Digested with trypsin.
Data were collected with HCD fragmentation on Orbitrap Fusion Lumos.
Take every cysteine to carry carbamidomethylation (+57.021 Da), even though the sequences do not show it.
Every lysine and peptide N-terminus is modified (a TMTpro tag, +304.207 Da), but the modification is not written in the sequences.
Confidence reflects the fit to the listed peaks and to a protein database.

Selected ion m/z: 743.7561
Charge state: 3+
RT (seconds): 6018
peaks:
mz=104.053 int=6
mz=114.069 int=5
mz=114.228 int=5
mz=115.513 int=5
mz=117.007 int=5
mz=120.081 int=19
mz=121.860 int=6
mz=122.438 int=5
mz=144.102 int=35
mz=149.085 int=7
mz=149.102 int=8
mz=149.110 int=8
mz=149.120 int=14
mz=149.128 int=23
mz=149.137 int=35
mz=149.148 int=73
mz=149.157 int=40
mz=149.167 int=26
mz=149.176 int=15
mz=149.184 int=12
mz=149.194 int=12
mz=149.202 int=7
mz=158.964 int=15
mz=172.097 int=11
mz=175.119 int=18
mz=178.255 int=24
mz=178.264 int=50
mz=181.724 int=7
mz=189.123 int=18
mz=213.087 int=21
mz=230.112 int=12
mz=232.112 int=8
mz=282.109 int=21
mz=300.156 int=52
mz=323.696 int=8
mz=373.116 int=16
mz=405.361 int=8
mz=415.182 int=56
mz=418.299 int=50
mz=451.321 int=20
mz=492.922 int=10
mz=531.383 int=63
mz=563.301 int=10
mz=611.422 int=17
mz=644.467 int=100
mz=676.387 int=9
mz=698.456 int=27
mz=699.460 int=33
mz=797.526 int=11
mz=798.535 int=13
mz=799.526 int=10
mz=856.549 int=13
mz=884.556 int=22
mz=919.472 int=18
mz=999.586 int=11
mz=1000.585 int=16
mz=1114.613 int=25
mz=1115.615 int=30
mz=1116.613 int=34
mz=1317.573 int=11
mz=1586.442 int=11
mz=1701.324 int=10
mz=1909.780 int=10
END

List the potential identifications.
LILPDCVDDSVSPIILR (prob. 99%)

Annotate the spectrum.
175.119: y1, 373.116: internal PDC, 418.299: b1, 531.383: b2, 611.422: y5, 644.467: b3, 698.456: y6, 797.526: y7, 856.549: b5, 884.556: y8, 999.586: y9, 1114.613: y10, 1115.615: y10+i, 1116.613: y10+2i

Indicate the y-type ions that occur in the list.
y1, y5, y6, y7, y8, y9 and y10.